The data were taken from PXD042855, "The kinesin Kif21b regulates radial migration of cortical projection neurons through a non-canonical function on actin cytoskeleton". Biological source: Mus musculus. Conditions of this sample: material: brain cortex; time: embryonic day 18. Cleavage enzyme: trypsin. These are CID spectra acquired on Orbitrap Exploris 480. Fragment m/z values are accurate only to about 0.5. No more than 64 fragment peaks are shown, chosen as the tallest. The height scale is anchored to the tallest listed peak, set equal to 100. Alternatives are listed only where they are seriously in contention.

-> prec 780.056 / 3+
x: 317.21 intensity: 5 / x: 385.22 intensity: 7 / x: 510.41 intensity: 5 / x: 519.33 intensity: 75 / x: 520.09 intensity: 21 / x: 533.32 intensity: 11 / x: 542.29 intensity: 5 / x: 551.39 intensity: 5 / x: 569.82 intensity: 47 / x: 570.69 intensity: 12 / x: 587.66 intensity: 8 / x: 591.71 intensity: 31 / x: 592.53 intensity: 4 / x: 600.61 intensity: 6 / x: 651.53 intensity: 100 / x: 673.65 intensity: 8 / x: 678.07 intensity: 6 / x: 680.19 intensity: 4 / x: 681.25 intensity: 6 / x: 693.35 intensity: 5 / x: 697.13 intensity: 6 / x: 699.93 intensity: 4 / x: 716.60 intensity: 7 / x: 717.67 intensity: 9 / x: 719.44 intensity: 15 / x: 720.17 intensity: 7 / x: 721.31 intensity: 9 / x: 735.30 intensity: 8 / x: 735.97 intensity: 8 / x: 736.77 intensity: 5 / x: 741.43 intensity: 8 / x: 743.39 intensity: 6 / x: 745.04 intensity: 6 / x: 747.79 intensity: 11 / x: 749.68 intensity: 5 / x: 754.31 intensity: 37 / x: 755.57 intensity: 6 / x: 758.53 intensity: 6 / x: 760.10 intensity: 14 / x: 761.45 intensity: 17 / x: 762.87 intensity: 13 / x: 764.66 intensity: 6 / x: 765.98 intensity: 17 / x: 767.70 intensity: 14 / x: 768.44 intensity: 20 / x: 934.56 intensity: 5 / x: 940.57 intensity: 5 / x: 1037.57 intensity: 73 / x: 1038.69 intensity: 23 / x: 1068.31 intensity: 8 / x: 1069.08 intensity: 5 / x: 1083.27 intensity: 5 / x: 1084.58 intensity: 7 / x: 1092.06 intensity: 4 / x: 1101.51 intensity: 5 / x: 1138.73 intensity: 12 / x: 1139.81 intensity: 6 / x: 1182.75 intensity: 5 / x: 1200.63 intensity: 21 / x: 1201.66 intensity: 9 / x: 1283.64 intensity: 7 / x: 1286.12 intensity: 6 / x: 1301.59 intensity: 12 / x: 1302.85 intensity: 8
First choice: (+43.01)-IEGC(+57.02)HIC(+57.02)TSVTPGEPQVLLGK
Assignment confidence: 25%
Ion assignments: 317.21 -> y3, 754.31 -> y7, 940.57 -> y9, 1037.57 -> y10, 519.33 -> y10++, 1138.73 -> y11, 569.82 -> y11++, 1101.51 -> b9, 551.39 -> b9++, 1200.63 -> b10, 1301.59 -> b11, 651.53 -> b11++, 699.93 -> b12++, 1068.31 -> b19++, 735.30 -> b6-H2O, 591.71 -> b10-H2O++, 1283.64 -> b11-H2O, 719.44 -> b13-H2O++, 1038.69 -> y10 iso1, 1139.81 -> y11 iso1, 1201.66 -> b10 iso1